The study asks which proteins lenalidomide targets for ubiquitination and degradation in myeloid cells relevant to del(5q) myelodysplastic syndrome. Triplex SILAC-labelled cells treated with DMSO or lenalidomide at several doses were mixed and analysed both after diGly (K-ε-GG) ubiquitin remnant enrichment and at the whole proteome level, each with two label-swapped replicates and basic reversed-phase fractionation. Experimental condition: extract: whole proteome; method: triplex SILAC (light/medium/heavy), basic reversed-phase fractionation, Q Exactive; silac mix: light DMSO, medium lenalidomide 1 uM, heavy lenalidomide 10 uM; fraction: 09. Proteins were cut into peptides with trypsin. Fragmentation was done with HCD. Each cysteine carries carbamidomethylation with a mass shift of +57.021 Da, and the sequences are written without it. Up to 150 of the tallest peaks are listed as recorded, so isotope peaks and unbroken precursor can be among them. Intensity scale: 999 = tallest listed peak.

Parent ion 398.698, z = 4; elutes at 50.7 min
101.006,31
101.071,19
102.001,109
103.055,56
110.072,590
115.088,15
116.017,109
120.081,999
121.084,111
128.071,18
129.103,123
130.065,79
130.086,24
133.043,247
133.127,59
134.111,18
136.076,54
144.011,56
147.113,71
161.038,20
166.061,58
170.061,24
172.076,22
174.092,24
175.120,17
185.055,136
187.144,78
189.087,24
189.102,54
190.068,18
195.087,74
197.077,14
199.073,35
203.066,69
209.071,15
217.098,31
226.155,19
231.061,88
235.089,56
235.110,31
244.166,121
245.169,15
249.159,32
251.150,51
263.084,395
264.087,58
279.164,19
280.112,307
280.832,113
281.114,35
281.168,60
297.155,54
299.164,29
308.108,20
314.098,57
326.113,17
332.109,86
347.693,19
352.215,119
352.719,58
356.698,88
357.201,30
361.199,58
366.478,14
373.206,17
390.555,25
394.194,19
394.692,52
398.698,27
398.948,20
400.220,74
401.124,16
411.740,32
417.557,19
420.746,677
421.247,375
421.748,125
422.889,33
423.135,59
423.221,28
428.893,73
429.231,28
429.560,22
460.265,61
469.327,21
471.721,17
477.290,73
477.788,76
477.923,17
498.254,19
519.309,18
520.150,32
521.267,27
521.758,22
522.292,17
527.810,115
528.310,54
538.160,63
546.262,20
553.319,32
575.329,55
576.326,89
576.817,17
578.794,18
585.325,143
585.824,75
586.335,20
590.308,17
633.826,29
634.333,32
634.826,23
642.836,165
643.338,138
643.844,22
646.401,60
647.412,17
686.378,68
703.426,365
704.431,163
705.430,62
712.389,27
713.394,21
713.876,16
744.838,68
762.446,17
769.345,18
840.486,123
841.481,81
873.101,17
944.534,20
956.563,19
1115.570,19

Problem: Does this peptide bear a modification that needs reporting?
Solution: No, none.

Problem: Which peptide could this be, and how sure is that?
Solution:
1) CFDDTIHGFRVPK, 0.99

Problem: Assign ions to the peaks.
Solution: 110.072 = H immonium, 120.081 = F immonium, 121.084 = F immonium iso1, 129.103 = y1-H2O, 130.086 = y1-NH3, 133.043 = a1, 147.113 = y1, 195.087 = internal HG, 203.066 = internal DD-CO, 226.155 = y2-H2O, 231.061 = internal DD, 244.166 = y2, 245.169 = y2 iso1, 251.150 = internal IH, 280.112 = a2, 280.832 = y7+++, 281.114 = a2 iso1, 281.168 = y7+++ iso1, 308.108 = b2, 314.098 = internal DDT-H2O, 332.109 = internal DDT, 352.215 = y6++, 352.719 = y6++ iso1, 361.199 = internal GFR, 390.555 = y10+++, 394.194 = parent-H2O++++, 398.698 = parent++++, 398.948 = parent++++ iso1, 420.746 = y7++, 421.247 = y7++ iso1, 421.748 = y7++ iso2, 423.135 = b3, 428.893 = y11+++, 429.231 = y11+++ iso1, 460.265 = internal GFRV, 477.290 = y8++, 477.788 = y8++ iso1, 477.923 = y12+++, 498.254 = internal HGFR, 519.309 = y9-NH3++, 520.150 = b4-H2O, 527.810 = y9++, 528.310 = y9++ iso1, 538.160 = b4, 576.326 = y10-H2O++, 576.817 = y10-NH3++, 585.325 = y10++, 585.824 = y10++ iso1, 633.826 = y11-H2O++, 634.333 = y11-NH3++, 642.836 = y11++, 643.338 = y11++ iso1, 643.844 = y11++ iso2, 646.401 = y5, 703.426 = y6, 704.431 = y6 iso1, 705.430 = y6 iso2, 840.486 = y7

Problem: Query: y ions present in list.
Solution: y1, y2, y5, y6, y7, y8, y9, y10, y11 and y12.

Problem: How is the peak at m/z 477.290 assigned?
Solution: What appears at m/z 477.290 is y8++, namely the last 8 residues (IHGFRVPK), charge 2+.

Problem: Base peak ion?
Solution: You are looking at F immonium at m/z 120.081, which corresponds to the immonium ion of phenylalanine.

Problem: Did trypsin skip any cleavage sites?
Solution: 1, located after R10.